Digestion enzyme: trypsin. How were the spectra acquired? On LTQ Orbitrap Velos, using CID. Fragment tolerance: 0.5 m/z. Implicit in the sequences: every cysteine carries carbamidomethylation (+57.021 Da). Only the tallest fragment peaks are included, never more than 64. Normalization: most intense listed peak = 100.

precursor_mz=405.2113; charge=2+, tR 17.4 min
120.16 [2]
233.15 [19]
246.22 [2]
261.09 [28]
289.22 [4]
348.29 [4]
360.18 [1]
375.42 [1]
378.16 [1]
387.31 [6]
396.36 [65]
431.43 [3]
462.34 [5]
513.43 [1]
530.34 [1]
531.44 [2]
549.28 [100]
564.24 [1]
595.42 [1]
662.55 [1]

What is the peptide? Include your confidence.
* FLSSEAR (high)

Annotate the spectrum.
* 549.28 = y(5)
* 396.36 = prec-H2O++
* 261.09 = b(2)
* 233.15 = a(2)
* 462.34 = y(4)
* 348.29 = b(3)
* 246.22 = y(2)
* 531.44 = y(5)-H2O

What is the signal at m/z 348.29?
The ion observed at m/z 348.29 is b(3). It represents the first 3 residues (FLS), charge 1+.

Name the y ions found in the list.
y2, y4 and y5.